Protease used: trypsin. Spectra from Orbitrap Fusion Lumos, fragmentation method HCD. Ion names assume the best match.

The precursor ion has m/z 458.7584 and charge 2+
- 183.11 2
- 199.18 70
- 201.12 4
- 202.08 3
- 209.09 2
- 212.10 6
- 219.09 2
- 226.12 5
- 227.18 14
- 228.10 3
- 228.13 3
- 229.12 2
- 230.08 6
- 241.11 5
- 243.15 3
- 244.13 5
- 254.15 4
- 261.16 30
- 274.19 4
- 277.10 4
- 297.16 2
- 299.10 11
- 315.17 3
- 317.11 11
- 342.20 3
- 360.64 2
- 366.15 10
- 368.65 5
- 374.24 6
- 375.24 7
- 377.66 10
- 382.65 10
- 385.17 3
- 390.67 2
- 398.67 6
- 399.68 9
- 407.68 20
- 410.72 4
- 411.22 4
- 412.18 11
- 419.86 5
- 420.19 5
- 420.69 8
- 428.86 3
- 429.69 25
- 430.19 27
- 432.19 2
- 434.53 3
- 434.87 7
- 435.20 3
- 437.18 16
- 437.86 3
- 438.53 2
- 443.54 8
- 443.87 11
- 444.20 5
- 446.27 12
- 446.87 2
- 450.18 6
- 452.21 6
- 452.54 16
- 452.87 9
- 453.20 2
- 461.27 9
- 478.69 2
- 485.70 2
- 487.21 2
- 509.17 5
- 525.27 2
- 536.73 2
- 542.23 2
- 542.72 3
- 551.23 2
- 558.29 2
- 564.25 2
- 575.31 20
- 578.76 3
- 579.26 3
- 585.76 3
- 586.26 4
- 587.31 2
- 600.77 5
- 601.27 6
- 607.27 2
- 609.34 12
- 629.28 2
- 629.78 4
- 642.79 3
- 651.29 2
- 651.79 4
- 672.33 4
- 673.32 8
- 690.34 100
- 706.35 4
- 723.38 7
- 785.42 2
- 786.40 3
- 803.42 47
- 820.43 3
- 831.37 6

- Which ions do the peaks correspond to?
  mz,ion
690.34,y6
199.18,a2
803.42,y7
261.16,y2
430.19,int. LDNS
575.31,y5
227.18,b2
299.10,int. DNS-H2O
317.11,int. DNS
461.27,y4
673.32,y6-NH3
374.24,y3
230.08,int. DN
244.13,y2-NH3
201.12,int. SI
672.33,y6-H2O
202.08,int. NS
786.40,y7-NH3
243.15,y2-H2O
315.17,int. NSI
342.20,b3
228.13,int. IN
558.29,y5-NH3
525.27,b5-H2O
229.12,int. LD
785.42,y7-H2O
183.11,int. SI-H2O
297.16,int. NSI-H2O

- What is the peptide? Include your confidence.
  LLDNSINK
P(correct): 99%

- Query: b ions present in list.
  b2 and b3.

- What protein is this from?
  ATP synthase protein 8 (CTHT_m000490, G1DJA8, Chaetomium thermophilum), residues 48 to 55.

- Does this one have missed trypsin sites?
  The peptide contains none.

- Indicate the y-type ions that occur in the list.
  y2, y3, y4, y5, y6 and y7.